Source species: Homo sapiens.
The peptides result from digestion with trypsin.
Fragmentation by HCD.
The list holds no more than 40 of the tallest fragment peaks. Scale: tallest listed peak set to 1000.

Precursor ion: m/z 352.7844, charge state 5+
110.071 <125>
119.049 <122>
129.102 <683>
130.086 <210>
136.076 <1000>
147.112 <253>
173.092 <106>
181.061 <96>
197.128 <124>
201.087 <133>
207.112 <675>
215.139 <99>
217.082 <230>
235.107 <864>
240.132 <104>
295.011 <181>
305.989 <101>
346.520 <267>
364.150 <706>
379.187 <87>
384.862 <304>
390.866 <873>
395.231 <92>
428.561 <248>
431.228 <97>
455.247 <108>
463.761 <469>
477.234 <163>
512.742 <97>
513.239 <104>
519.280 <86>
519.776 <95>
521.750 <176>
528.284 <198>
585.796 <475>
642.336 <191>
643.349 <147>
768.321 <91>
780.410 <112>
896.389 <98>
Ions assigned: 110.071 immonium H; 129.102 y1-H2O; 130.086 y1-NH3; 136.076 immonium Y; 147.112 y1; 173.092 AE-CO internal; 201.087 AE internal; 207.112 a2; 235.107 b2; 364.150 b3; 390.866 y9(3+); 395.231 y6(2+); 428.561 y10(3+); 455.247 y7-NH3(2+); 463.761 y7(2+); 477.234 b4; 519.280 y8-H2O(2+); 528.284 y8(2+); 585.796 y9(2+); 642.336 y10(2+)
Proposed sequence: YAELLDEHRTEQKK - 0.99
Elemental formula: C76H122N22O26; Theoretical neutral mass: 1758.8901 Da; Precursor mass error: -2.5 ppm; Matched intensity: 74%; Residues the ladder does not order: Y1-A2, R9-K13